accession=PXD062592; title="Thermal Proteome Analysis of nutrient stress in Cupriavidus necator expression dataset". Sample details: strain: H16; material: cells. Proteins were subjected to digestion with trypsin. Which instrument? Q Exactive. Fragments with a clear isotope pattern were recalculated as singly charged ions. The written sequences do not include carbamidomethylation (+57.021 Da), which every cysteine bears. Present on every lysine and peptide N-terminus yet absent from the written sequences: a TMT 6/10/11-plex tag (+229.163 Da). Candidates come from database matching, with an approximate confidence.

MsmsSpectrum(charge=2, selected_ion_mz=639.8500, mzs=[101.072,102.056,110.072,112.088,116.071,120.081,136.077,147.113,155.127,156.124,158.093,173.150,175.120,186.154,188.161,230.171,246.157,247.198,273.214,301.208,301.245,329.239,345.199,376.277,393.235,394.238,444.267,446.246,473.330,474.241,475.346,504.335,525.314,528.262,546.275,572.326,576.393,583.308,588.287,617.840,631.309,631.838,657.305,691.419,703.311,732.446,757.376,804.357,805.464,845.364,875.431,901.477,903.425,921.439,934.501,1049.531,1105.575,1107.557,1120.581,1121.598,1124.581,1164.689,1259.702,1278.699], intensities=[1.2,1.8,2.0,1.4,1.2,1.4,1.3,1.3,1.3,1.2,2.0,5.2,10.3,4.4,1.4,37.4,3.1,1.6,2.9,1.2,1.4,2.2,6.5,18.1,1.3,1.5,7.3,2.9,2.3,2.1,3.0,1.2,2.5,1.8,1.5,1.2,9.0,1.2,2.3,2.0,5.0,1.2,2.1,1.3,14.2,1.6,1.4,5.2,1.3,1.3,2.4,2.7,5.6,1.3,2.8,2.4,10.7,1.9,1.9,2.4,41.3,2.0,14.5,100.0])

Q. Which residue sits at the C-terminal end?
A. Lysine, i.e. K.

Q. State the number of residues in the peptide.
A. Its length is 7 residues.

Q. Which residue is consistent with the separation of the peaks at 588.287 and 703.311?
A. The spacing of 115.024 matches aspartate (D), whose residue mass is 115.027.

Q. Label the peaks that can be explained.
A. 376.28 y1 +K, 475.35 y2 +V, 576.39 y3 +T, 691.42 y4 +D, 805.46 y5 +N, 934.50 y6 +E, 345.20 b1 +D, 474.24 b2 +E, 588.29 b3 +N, 703.31 b4 +D, 804.36 b5 +T, 903.43 b6 +V, 446.25 a2, 875.43 a6, 1278.70 precursor, 102.06 imm(E), 230.17 tag ion

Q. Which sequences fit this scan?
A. DENDTVK
Assignment confidence: confident

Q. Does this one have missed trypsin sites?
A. Missed cleavages: none.